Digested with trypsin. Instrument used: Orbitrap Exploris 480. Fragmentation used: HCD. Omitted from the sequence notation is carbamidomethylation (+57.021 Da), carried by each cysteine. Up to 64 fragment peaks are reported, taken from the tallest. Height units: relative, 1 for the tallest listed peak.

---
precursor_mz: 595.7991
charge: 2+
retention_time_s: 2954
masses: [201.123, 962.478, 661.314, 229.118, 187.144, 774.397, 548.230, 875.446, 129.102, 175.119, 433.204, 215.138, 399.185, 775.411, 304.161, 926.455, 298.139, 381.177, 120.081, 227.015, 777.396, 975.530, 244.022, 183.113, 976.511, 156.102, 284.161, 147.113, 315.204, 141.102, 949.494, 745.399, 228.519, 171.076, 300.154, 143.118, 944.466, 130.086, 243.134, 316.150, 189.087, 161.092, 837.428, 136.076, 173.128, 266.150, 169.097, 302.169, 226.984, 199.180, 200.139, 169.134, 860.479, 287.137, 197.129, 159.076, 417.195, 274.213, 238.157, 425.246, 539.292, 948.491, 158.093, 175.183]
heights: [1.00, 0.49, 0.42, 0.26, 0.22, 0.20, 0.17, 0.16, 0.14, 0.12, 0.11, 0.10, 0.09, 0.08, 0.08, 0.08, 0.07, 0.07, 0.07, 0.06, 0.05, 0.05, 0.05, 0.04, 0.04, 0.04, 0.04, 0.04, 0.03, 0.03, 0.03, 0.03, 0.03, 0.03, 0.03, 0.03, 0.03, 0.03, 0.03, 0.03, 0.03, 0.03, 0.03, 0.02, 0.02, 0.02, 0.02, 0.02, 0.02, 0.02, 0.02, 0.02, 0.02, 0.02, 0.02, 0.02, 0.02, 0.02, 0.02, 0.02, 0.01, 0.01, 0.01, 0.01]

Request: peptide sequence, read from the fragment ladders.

Since the precursor at m/z 595.7991 has charge 2+, its neutral mass is 1189.584 Da.

y series, reading in from the C-terminus, initial value water plus a proton (19.018):
y1 175.119: +156.101 = R
y2 304.161: +129.042 = E
y3 433.204: +129.043 = E
y4 548.230: +115.026 = D
y5 661.314: +113.084 = L/I
y6 774.397: +113.083 = L/I
y7 875.446: +101.049 = T
y8 962.478: +87.032 = S
Subtract the last y ion from the whole peptide (MH+): 228.11 = a gap, perhaps D + L/I, or E + V, or M + P

We read the b series from the N-terminus, starting from a proton (1.007):
b2 229.118: +228.111 = a gap, perhaps D + L/I, or E + V, or M + P
b3 316.150: +87.032 = S
b4 417.195: +101.045 = T

The steps fix <228.111>STLLDEER, where a mass stands for residues that they leave open. Leu and Ile weigh the same, so both are written L.

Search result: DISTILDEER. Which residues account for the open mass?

- DI: calculated 228.111, observed 228.111
Its calculated mass is 1189.583 Da, and the precursor gives 1189.584.

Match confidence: firm
Labelled peaks:
- 175.12: y1
- 304.16: y2
- 433.20: y3
- 548.23: y4
- 661.31: y5
- 774.40: y6
- 875.45: y7
- 962.48: y8
- 229.12: b2
- 316.15: b3
- 417.20: b4
- 158.09: y1-NH3
- 287.14: y2-NH3
- 944.47: y8-H2O
- 298.14: b3-H2O
- 399.19: b4-H2O
- 201.12: a2
- 161.09: int ST-CO
- 171.08: int ST-H2O
- 187.14: int TI-CO
- 189.09: int ST
- 197.13: int TI-H2O
- 215.14: int TI
- 284.16: int IST-H2O
- 302.17: int IST